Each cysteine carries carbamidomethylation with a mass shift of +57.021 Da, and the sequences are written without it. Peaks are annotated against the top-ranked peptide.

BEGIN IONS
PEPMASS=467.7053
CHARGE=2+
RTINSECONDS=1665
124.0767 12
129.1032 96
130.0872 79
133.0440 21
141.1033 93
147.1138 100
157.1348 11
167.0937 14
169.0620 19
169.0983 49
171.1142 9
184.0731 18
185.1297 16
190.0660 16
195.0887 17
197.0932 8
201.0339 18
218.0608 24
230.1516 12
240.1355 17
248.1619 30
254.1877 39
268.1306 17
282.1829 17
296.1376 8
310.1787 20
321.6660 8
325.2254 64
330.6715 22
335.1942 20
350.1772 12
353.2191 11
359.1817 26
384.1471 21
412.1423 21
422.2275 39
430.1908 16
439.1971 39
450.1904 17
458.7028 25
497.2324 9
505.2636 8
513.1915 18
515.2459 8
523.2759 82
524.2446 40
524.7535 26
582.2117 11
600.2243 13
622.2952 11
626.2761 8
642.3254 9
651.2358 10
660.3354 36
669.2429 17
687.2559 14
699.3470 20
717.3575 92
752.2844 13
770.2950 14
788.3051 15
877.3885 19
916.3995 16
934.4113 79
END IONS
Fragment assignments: 147.1138 y_1, 248.1619 y_2, 335.1942 y_3, 422.2275 y_4, 523.2759 y_5, 660.3354 y_6, 330.6715 y_6++, 717.3575 y_7, 359.1817 y_7++, 877.3885 y_8, 439.1971 y_8++, 218.0608 b_2, 412.1423 b_4, 513.1915 b_5, 600.2243 b_6, 687.2559 b_7, 788.3051 b_8, 129.1032 y_1-H2O, 130.0872 y_1-NH3, 230.1516 y_2-H2O, 505.2636 y_5-H2O, 642.3254 y_6-H2O, 321.6660 y_6-H2O++, 699.3470 y_7-H2O, 350.1772 y_7-H2O++, 430.1908 y_8-H2O++, 582.2117 b_6-H2O, 669.2429 b_7-H2O, 770.2950 b_8-H2O, 190.0660 a_2, 384.1471 a_4, 458.7028 p-H2O++, 934.4113 p, 167.0937 int(GH-CO), 195.0887 int(GH), 296.1376 int(GHT), 133.0440 immonium C(cam)
Best candidate: GCGHTSSTK (firm)
Modified residues: only the fixed ones
Chemical formula: C35H59N13O15S
Backbone bonds with an ion: 8 of 8
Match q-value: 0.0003
Termini: one end was not made by the enzyme
Stretches of unproven order: none

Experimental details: Protein cleavage by trypsin. The instrument was Orbitrap Exploris 480, and the fragmentation method was HCD.